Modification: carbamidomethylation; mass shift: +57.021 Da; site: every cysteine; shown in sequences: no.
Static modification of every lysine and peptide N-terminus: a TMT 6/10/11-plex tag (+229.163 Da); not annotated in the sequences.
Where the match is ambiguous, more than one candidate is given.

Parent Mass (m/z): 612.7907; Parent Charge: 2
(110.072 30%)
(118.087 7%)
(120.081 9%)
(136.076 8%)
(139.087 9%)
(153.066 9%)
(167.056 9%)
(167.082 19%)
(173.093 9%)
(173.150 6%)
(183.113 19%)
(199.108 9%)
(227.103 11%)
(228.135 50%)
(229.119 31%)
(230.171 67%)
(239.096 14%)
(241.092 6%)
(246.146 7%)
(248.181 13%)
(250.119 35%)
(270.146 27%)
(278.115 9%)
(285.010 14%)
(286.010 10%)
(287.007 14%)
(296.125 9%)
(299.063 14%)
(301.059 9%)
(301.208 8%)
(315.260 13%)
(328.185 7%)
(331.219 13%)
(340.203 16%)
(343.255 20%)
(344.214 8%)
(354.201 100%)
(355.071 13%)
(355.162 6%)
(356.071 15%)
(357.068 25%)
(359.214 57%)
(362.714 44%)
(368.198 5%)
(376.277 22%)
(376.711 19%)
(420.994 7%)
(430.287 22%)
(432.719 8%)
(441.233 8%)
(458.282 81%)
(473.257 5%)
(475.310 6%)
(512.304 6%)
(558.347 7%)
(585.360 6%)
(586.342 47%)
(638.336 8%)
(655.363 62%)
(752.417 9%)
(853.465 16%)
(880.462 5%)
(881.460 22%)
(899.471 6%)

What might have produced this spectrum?
  LDQS[+79.9663]PEAR: 90%

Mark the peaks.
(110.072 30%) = ?
(118.087 7%) = ?
(120.081 9%) = ?
(136.076 8%) = ?
(139.087 9%) = ?
(153.066 9%) = ?
(167.056 9%) = ?
(167.082 19%) = ?
(173.093 9%) = ?
(173.150 6%) = ?
(183.113 19%) = ?
(199.108 9%) = ?
(227.103 11%) = ?
(228.135 50%) = ?
(229.119 31%) = ?
(230.171 67%) = whole tag
(239.096 14%) = ?
(241.092 6%) = ?
(246.146 7%) = ?
(248.181 13%) = ?
(250.119 35%) = ?
(270.146 27%) = ?
(278.115 9%) = ?
(285.010 14%) = ?
(286.010 10%) = ?
(287.007 14%) = ?
(296.125 9%) = ?
(299.063 14%) = ?
(301.059 9%) = ?
(301.208 8%) = ?
(315.260 13%) = a1
(328.185 7%) = ?
(331.219 13%) = ?
(340.203 16%) = ?
(343.255 20%) = b1
(344.214 8%) = ?
(354.201 100%) = ?
(355.071 13%) = ?
(355.162 6%) = ?
(356.071 15%) = ?
(357.068 25%) = ?
(359.214 57%) = ?
(362.714 44%) = ?
(368.198 5%) = ?
(376.277 22%) = ?
(376.711 19%) = ?
(420.994 7%) = ?
(430.287 22%) = a2
(432.719 8%) = ?
(441.233 8%) = ?
(458.282 81%) = b2
(473.257 5%) = ?
(475.310 6%) = ?
(512.304 6%) = ?
(558.347 7%) = a3
(585.360 6%) = ?
(586.342 47%) = b3
(638.336 8%) = ?
(655.363 62%) = b4-H3PO4
(752.417 9%) = b5-H3PO4
(853.465 16%) = ?
(880.462 5%) = ?
(881.460 22%) = b6-H3PO4
(899.471 6%) = ?